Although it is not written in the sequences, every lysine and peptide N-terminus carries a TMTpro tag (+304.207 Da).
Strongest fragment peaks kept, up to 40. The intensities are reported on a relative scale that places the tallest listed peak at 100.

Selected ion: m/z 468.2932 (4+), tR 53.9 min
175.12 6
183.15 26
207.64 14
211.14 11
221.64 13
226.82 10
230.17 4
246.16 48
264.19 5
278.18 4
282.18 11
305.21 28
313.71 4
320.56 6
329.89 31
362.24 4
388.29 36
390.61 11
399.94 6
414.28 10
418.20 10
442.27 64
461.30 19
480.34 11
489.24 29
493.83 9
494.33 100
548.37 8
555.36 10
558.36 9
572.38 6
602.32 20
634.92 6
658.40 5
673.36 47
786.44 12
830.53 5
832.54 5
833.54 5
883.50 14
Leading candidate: HLKPIALAGDAR, high, 99%
Formula: C72[13C]14H146N20[15N]4O21 | Calculated monoisotopic mass: 1869.1445 Da | Matched intensity: 76% | Bonds covered: 10 of 11 | Stretches of unproven order: G9-D10
Peak annotations: 175.12 is y1, 246.16 is y2, 418.20 is y4, 489.24 is y5, 602.32 is y6, 673.36 is y7, 786.44 is y8, 883.50 is y9, 658.40 is y10 2+, 442.27 is b1, 221.64 is b1 2+, 555.36 is b2, 278.18 is b2 2+, 494.33 is b3 2+, 329.89 is b3 3+, 362.24 is b4 3+, 399.94 is b5 3+, 634.92 is b6 2+, 414.28 is a1, 183.15 is internal PI-CO, 211.14 is internal PI, 282.18 is internal PIA, 305.21 is tag ion

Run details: The protein sample was treated with trypsin for digestion. The spectra were recorded on Orbitrap Fusion Lumos.